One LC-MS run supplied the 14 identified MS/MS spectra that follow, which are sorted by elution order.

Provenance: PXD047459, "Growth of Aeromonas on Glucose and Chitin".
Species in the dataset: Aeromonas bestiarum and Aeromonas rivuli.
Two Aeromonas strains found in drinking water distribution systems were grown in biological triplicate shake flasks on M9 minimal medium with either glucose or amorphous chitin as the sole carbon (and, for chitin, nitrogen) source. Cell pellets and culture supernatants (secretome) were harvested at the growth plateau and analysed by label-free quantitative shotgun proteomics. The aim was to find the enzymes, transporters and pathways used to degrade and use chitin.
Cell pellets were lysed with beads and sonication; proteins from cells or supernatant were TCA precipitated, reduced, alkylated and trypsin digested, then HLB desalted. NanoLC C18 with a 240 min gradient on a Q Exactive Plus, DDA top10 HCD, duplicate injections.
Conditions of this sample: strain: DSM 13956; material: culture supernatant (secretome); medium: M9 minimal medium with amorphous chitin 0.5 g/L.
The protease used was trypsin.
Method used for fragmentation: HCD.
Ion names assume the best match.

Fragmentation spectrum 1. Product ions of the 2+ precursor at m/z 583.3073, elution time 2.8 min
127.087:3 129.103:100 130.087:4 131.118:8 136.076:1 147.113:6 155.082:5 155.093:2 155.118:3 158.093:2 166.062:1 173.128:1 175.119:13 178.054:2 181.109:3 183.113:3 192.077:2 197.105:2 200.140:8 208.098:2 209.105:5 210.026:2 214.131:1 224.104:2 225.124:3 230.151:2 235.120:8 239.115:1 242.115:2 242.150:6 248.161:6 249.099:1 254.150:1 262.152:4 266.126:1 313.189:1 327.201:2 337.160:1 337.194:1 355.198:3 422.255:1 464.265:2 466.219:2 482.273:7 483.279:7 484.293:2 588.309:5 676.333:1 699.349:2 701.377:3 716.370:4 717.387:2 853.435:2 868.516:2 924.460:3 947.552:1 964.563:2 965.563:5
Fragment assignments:
| m/z | ion |
|---|---|
| 158.093 | y(1)-NH3+ |
| 175.119 | y(1)+ |
| 225.124 | b(2)-NH3+ |
| 242.150 | b(2)+ |
| 313.189 | b(3)+ |
| 588.309 | y(5)+ |
| 699.349 | y(6)-NH3+ |
| 716.370 | y(6)+ |
| 853.435 | y(7)+ |
| 924.460 | y(8)+ |
Sequence: LQAHQGNLER
Posterior probability: 0.90

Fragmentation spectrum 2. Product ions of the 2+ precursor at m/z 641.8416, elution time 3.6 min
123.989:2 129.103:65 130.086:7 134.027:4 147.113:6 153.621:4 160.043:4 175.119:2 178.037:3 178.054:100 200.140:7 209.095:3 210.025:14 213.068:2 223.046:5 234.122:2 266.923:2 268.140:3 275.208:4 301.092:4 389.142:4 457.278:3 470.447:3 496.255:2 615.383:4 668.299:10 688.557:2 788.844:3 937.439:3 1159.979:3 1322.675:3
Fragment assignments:
| m/z | ion |
|---|---|
| 129.103 | y(1)-H2O+ |
| 130.086 | y(1)-NH3+ |
| 147.113 | y(1)+ |
| 268.140 | b(2)+ |
| 275.208 | y(2)+ |
| 496.255 | b(4)+ |
| 615.383 | y(6)+ |
| 668.299 | b(6)+ |
| 937.439 | b(9)+ |
Sequence: (-17.03)-QRIDGDPTAAKK
Posterior probability: 0.90

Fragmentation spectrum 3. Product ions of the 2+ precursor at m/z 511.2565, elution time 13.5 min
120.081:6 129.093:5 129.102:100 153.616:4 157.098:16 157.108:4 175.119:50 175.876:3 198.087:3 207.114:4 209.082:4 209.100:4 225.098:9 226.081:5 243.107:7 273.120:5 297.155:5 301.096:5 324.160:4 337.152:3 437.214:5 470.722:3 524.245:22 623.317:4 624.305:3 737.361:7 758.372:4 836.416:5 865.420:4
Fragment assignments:
| m/z | ion |
|---|---|
| 120.081 | immonium F |
| 129.102 | a(2)+ |
| 157.098 | b(2)+ |
| 157.108 | y(1)-H2O+ |
| 175.119 | y(1)+ |
| 243.107 | int(QN) |
| 273.120 | y(2)-NH3+ |
| 437.214 | y(3)+ |
| 524.245 | y(4)+ |
| 623.317 | y(5)+ |
| 737.361 | y(6)+ |
| 865.420 | y(7)+ |
Sequence: GVQNVSFDR
Posterior probability: 0.99

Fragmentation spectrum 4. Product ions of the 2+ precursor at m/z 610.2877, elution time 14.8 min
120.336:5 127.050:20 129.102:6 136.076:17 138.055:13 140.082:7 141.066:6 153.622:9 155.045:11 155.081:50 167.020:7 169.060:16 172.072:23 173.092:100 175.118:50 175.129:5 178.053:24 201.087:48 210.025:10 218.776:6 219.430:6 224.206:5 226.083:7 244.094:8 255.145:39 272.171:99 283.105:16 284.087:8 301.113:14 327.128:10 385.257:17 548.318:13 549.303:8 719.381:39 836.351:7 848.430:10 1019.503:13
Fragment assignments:
| m/z | ion |
|---|---|
| 136.076 | immonium Y |
| 172.072 | int(GN) |
| 173.092 | a(2)+ |
| 175.118 | y(1)+ |
| 201.087 | b(2)+ |
| 226.083 | int(NE-H2O) |
| 244.094 | int(NE) |
| 255.145 | y(2)-NH3+ |
| 272.171 | y(2)+ |
| 283.105 | int(EGN-H2O) |
| 301.113 | int(EGN) |
| 385.257 | y(3)+ |
| 548.318 | y(4)+ |
| 719.381 | y(6)+ |
| 848.430 | y(7)+ |
| 1019.503 | y(9)+ |
Sequence: AEGNEGNYLPR
Posterior probability: 0.98

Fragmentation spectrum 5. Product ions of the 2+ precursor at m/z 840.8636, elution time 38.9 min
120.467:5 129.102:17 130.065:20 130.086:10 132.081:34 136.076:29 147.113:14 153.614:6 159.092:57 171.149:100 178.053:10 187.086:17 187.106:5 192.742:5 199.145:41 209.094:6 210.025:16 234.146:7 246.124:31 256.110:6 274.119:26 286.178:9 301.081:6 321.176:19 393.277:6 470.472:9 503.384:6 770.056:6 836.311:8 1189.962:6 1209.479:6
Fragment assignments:
| m/z | ion |
|---|---|
| 129.102 | y(1)-H2O+ |
| 130.086 | y(1)-NH3+ |
| 136.076 | immonium Y |
| 147.113 | y(1)+ |
| 159.092 | immonium W |
| 171.149 | a(2)+ |
| 187.106 | int(VS) |
| 199.145 | b(2)+ |
| 234.146 | y(2)+ |
| 246.124 | int(SW-CO) |
| 256.110 | int(SW-H2O) |
| 274.119 | int(SW) |
| 286.178 | b(3)+ |
| 321.176 | y(3)+ |
| 1209.479 | y(10)+ |
Sequence: VVSWYDNEM(+15.99)GYSSK
Posterior probability: 0.90

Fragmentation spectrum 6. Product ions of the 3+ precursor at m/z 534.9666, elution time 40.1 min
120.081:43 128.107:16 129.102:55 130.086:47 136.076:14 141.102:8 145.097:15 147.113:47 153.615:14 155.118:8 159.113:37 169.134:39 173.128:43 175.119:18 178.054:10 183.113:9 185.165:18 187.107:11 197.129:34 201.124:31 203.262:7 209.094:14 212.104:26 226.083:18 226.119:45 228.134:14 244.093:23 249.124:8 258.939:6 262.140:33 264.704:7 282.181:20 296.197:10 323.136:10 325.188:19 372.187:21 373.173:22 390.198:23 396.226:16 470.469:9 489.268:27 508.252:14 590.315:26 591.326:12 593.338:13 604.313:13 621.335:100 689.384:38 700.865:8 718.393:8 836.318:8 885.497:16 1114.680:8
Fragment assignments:
| m/z | ion |
|---|---|
| 129.102 | y(1)-H2O+ |
| 130.086 | y(1)-NH3+ |
| 141.102 | a(2)+ |
| 147.113 | y(1)+ |
| 262.140 | y(2)+ |
| 296.197 | int(PVV) |
| 325.188 | int(PNL) |
| 372.187 | y(3)-H2O+ |
| 373.173 | y(3)-NH3+ |
| 390.198 | y(3)+ |
| 489.268 | y(4)+ |
| 508.252 | b(5)+ |
| 590.315 | y(5)+ |
| 593.338 | a(6)+ |
| 604.313 | b(6)-NH3+ |
| 621.335 | b(6)+ |
| 689.384 | y(6)+ |
| 718.393 | b(7)+ |
| 885.497 | y(8)+ |
Sequence: APQPNLPPVVTVQDK
Posterior probability: 0.99

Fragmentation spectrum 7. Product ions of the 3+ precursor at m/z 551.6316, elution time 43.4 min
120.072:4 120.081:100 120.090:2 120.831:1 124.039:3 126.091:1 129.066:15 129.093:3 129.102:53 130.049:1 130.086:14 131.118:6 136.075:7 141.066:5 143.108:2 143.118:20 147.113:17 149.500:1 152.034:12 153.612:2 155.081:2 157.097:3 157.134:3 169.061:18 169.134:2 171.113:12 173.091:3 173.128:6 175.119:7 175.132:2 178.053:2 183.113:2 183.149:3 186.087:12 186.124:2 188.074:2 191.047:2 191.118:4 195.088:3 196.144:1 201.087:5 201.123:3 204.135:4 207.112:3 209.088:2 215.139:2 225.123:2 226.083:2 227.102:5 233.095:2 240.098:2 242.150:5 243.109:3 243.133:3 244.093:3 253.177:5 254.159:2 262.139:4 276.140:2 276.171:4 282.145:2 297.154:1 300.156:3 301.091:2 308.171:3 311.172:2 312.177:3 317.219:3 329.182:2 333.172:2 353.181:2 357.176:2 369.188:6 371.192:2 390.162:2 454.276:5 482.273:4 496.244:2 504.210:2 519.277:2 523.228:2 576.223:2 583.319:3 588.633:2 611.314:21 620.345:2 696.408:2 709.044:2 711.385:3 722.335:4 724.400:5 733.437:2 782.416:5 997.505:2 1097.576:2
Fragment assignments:
| m/z | ion |
|---|---|
| 120.081 | immonium F |
| 129.102 | y(1)-H2O+ |
| 130.086 | y(1)-NH3+ |
| 147.113 | y(1)+ |
| 254.159 | b(2)+ |
| 297.154 | b(5)-H2O++ |
| 308.171 | int(HGI) |
| 317.219 | y(3)+ |
| 369.188 | b(3)+ |
| 454.276 | y(4)+ |
| 482.273 | b(4)+ |
| 583.319 | a(5)+ |
| 611.314 | b(5)+ |
| 696.408 | a(6)+ |
| 711.385 | y(6)+ |
| 724.400 | b(6)+ |
| 782.416 | y(7)+ |
Sequence: RPDLEIFAEQHGIK
Posterior probability: 0.98

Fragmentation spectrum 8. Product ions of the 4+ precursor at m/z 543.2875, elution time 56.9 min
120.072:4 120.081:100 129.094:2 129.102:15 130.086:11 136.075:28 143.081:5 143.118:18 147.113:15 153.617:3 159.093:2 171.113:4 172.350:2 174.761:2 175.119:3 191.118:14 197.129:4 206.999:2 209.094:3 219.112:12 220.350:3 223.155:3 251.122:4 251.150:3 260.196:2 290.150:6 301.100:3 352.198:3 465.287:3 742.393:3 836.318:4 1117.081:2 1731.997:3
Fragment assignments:
| m/z | ion |
|---|---|
| 120.081 | immonium F |
| 129.102 | y(1)-H2O+ |
| 130.086 | y(1)-NH3+ |
| 136.075 | immonium Y |
| 143.081 | int(AA) |
| 143.118 | int(AV-CO) |
| 147.113 | y(1)+ |
| 171.113 | int(AV) |
| 191.118 | int(AF-CO) |
| 197.129 | b(2)-H2O+ |
| 219.112 | int(AF) |
| 223.155 | int(HI-CO) |
| 251.150 | int(HI) |
| 260.196 | y(2)+ |
| 290.150 | int(AFA) |
| 352.198 | b(3)+ |
| 465.287 | b(4)+ |
| 742.393 | b(6)+ |
Sequence: ITHINYAFAAVDEQSHLIK
Posterior probability: 0.90

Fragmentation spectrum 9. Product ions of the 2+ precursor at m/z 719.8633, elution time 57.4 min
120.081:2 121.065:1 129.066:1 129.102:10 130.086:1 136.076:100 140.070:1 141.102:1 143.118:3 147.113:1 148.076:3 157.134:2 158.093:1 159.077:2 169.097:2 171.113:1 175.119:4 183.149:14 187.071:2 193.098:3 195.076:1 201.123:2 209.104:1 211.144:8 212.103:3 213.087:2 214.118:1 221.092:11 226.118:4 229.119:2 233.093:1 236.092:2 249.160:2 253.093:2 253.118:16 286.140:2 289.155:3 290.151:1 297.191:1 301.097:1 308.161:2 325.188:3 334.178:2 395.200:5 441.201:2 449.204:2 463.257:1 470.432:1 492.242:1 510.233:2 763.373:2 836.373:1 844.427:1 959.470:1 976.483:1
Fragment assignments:
| m/z | ion |
|---|---|
| 136.076 | immonium Y |
| 143.118 | int(GI-CO) |
| 159.077 | int(DA-CO) |
| 171.113 | int(GI) |
| 183.149 | int(PL-CO) |
| 187.071 | int(DA) |
| 193.098 | a(2)+ |
| 201.123 | int(ID-CO) |
| 211.144 | int(PL) |
| 212.103 | int(NP) |
| 214.118 | int(VN) |
| 221.092 | b(2)+ |
| 229.119 | int(ID) |
| 253.118 | y(2)+ |
| 286.140 | int(GID) |
| 325.188 | int(NPL) |
| 334.178 | b(3)+ |
| 449.204 | b(4)+ |
| 463.257 | y(4)+ |
| 763.373 | b(7)+ |
| 844.427 | b(8)-H2O+ |
| 976.483 | b(9)+ |
Sequence: YGIDADKVNPLYA
Posterior probability: 0.99

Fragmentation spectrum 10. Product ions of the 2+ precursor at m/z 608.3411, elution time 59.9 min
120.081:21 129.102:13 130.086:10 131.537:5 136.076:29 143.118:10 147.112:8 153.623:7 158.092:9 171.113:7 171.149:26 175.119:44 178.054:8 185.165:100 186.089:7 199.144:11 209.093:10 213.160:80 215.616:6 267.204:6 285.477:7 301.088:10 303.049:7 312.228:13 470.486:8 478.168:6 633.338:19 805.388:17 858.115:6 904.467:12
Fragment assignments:
| m/z | ion |
|---|---|
| 158.092 | y(1)-NH3+ |
| 171.149 | int(VV-CO) |
| 175.119 | y(1)+ |
| 185.165 | a(2)+ |
| 199.144 | int(VV) |
| 213.160 | b(2)+ |
| 312.228 | b(3)+ |
| 633.338 | y(5)+ |
| 805.388 | y(7)+ |
Sequence: VLVVGDVMLDR
Posterior probability: 0.99

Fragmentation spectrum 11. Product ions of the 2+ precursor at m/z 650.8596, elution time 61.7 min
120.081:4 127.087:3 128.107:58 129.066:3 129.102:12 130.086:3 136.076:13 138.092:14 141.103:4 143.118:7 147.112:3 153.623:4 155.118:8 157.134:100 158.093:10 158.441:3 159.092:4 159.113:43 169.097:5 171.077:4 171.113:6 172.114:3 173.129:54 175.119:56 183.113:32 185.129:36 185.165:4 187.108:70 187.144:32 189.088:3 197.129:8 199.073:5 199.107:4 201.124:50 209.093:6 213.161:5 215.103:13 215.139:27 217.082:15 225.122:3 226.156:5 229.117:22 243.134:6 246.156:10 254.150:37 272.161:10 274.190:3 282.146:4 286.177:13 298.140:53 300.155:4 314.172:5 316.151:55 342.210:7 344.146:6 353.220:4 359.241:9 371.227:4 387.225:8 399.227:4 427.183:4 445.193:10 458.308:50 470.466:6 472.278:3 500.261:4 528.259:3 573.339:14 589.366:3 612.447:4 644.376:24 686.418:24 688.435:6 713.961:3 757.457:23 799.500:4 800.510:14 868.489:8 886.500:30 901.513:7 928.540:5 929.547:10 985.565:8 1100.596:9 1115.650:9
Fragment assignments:
| m/z | ion |
|---|---|
| 158.093 | y(1)-NH3+ |
| 173.129 | a(2)+ |
| 175.119 | y(1)+ |
| 183.113 | b(2)-H2O+ |
| 201.124 | b(2)+ |
| 246.156 | y(2)+ |
| 298.140 | b(3)-H2O+ |
| 300.155 | int(IAD) |
| 314.172 | int(EIA) |
| 316.151 | b(3)+ |
| 344.146 | int(DVE) |
| 359.241 | y(3)+ |
| 399.227 | int(IADV) |
| 445.193 | int(TDVE) |
| 458.308 | y(4)+ |
| 573.339 | y(5)+ |
| 644.376 | y(6)+ |
| 757.457 | y(7)+ |
| 868.489 | y(8)-H2O+ |
| 886.500 | y(8)+ |
| 985.565 | y(9)+ |
| 1100.596 | y(10)+ |
Sequence: VTDVEIADVLAR
Posterior probability: 0.99

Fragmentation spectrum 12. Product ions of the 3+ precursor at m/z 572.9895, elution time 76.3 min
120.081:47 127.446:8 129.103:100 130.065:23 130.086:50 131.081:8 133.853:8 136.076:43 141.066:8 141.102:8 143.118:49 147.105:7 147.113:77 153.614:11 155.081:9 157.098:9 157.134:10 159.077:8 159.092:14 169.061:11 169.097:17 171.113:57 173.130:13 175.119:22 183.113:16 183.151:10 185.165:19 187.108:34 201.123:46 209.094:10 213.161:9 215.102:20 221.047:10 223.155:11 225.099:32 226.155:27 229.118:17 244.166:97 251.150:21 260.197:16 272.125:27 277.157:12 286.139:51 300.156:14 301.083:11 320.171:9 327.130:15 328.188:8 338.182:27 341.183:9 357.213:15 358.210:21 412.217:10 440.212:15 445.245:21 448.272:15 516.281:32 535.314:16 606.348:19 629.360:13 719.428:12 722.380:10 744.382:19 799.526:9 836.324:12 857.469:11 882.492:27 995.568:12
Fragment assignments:
| m/z | ion |
|---|---|
| 129.103 | y(1)-H2O+ |
| 130.086 | y(1)-NH3+ |
| 136.076 | immonium Y |
| 143.118 | a(2)+ |
| 147.113 | y(1)+ |
| 171.113 | b(2)+ |
| 260.197 | y(2)+ |
| 272.125 | int(GDV) |
| 286.139 | b(3)+ |
| 320.171 | int(LSH-H2O) |
| 328.188 | int(DVL) |
| 338.182 | int(LSH) |
| 448.272 | y(4)+ |
| 535.314 | y(5)+ |
| 606.348 | y(6)+ |
| 719.428 | y(7)+ |
| 722.380 | b(7)+ |
| 882.492 | y(8)+ |
| 995.568 | y(9)+ |
Sequence: LGDVLSHLYLASSTLK
Posterior probability: 0.99

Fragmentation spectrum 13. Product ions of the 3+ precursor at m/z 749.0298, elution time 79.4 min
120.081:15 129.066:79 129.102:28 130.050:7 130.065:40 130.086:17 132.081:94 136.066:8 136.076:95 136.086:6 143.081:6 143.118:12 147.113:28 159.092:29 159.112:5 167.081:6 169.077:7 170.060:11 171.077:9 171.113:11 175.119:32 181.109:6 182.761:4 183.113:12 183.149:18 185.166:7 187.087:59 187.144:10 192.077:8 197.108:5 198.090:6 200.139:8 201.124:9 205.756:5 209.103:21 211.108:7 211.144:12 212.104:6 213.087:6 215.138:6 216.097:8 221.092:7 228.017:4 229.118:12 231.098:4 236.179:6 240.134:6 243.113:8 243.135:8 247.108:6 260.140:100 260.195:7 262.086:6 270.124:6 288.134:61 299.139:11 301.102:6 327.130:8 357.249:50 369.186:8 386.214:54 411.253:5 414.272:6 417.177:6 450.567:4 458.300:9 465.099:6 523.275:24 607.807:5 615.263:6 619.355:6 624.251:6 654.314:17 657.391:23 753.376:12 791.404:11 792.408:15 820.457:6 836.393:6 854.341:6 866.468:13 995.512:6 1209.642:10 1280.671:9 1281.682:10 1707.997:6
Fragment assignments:
| m/z | ion |
|---|---|
| 159.092 | immonium W |
| 175.119 | y(1)+ |
| 260.140 | a(2)+ |
| 270.124 | b(2)-H2O+ |
| 288.134 | b(2)+ |
| 369.186 | y(3)-NH3+ |
| 386.214 | y(3)+ |
| 417.177 | b(3)+ |
| 523.275 | y(4)+ |
| 654.314 | y(5)+ |
| 753.376 | y(6)+ |
| 866.468 | y(7)+ |
| 995.512 | y(8)+ |
| 1209.642 | y(10)+ |
| 1280.671 | y(11)+ |
| 1281.682 | y(11)+ 13C |
Sequence: TWETNM(+15.99)SVATLELVMHPNR
Posterior probability: 0.99

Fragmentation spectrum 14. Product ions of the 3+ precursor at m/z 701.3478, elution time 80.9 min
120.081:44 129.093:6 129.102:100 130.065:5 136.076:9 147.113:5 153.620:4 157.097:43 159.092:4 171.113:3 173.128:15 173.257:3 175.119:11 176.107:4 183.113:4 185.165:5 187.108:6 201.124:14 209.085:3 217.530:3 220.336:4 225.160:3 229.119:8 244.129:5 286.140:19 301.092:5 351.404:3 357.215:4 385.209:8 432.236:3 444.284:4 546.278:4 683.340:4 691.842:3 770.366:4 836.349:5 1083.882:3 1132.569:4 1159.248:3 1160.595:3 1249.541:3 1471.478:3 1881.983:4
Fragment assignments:
| m/z | ion |
|---|---|
| 120.081 | immonium F |
| 129.102 | a(2)+ |
| 157.097 | b(2)+ |
| 159.092 | immonium W |
| 171.113 | int(IG) |
| 173.128 | int(SI-CO) |
| 175.119 | y(1)+ |
| 183.113 | int(SI-H2O) |
| 187.108 | int(VS) |
| 201.124 | int(SI) |
| 229.119 | int(VE) |
| 244.129 | int(GVS) |
| 286.140 | b(3)+ |
| 357.215 | a(4)+ |
| 385.209 | b(4)+ |
| 432.236 | y(3)+ |
| 546.278 | y(4)+ |
| 683.340 | y(5)+ |
| 770.366 | y(6)+ |
Sequence: GVEVIGVSIDSEFSHNAWR
Posterior probability: 0.90